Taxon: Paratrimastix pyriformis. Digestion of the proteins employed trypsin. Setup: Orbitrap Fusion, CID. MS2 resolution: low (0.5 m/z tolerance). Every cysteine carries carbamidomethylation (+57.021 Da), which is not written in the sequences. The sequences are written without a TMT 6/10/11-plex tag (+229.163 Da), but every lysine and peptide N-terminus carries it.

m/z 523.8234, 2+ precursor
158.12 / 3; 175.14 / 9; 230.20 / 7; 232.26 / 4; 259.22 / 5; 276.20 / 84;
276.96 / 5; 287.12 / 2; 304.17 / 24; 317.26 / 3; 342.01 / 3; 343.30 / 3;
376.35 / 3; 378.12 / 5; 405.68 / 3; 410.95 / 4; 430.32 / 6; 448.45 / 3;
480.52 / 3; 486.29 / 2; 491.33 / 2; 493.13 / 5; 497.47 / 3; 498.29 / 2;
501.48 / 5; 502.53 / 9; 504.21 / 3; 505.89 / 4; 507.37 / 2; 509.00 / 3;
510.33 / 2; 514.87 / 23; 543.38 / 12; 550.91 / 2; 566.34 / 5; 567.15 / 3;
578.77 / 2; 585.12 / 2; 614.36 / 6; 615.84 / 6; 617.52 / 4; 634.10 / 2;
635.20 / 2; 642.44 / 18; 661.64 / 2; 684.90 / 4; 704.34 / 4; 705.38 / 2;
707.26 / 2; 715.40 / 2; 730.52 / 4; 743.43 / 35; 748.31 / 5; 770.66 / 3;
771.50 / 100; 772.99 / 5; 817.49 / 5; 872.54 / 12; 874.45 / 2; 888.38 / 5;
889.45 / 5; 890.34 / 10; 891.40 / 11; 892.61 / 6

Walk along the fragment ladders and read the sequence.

Taking the precursor at m/z 523.8234 with its charge of 2+, we get a neutral mass of 1045.632 Da.

The y ions, taken from the C-terminus, build up from water plus a proton (19.018):
y1 175.14: +156.12 = R
y2 276.20: +101.06 = T
y4 504.21: +228.01 = perhaps D + L/I, or E + V, or M + P, or N + N (order unknown)
y6 730.52: +226.31 = perhaps E + P, or L/I + L/I (order unknown)
Interval from the last y ion to the full peptide (MH+): 316.12 = S with the terminal +229.16

b series, N-terminal residue first, counted from a proton (1.007):
b1 317.26: +316.25 = S with the terminal +229.16
b2 430.32: +113.06 = L/I
b3 543.38: +113.06 = L/I
b4 642.44: +99.06 = V
b5 771.50: +129.06 = E
b6 872.54: +101.04 = T
Step from the final b ion to the whole peptide (MH+ - H2O): 156.09 = R

The matched peptide is SLLVETR, calculated mass 1045.633 Da. The mass differences alone cannot distinguish L from I.

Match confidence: 99%
Marked peaks: 158.12 is y1-NH3, 175.14 is y1, 276.20 is y2, 317.26 is b1, 430.32 is b2, 486.29 is y4-H2O, 504.21 is y4, 514.87 is parent-H2O++, 543.38 is b3, 642.44 is b4, 730.52 is y6, 771.50 is b5, 872.54 is b6